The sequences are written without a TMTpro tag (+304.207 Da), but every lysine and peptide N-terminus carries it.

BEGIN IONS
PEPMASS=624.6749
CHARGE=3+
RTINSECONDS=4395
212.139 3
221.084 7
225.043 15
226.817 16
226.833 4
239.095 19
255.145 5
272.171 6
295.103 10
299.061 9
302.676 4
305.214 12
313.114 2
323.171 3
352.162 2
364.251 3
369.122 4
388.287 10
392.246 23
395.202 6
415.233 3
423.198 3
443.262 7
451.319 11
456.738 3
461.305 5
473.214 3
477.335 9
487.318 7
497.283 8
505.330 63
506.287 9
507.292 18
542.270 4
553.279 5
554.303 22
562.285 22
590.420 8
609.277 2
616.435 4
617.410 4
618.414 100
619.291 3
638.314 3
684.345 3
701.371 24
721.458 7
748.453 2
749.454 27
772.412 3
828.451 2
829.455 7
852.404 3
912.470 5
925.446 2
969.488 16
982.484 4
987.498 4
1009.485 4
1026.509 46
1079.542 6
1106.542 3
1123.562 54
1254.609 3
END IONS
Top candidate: SILMPGGGT(-18.01)AFGPQPR 85%
Formula: C78[13C]7H135N21[15N]2O22S
Explained intensity: 70%
Bonds covered: 12 of 15
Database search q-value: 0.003
Species: Bdellovibrio bacteriovorus
Precursor neutral mass: 1871.003 Da
Order not shown by the fragments: G8-T9, P13-Q14, P15-R16
Annotated peaks: 272.17 (y2) | 497.28 (y4) | 554.30 (y5) | 701.37 (y6) | 772.41 (y7) | 912.47 (y9) | 456.74 (y9++) | 969.49 (y10) | 1026.51 (y11) | 1123.56 (y12) | 562.29 (y12++) | 1254.61 (y13) | 684.35 (y14++) | 392.25 (b1) | 505.33 (b2) | 618.41 (b3) | 749.45 (b4) | 255.15 (y2-NH3) | 1009.49 (y11-NH3) | 1106.54 (y12-NH3) | 553.28 (y12-H2O++) | 619.29 (y13-NH3++) | 487.32 (b2-H2O) | 364.25 (a1) | 477.34 (a2) | 590.42 (a3) | 721.46 (a4) | 323.17 (PQP internal) | 352.16 (PGGGT(-18.01) internal) | 423.20 (PGGGT(-18.01)A internal) | 305.21 (cleaved tag)

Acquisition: Proteins were cut into peptides with trypsin. Analysis was carried out on Orbitrap Fusion Lumos.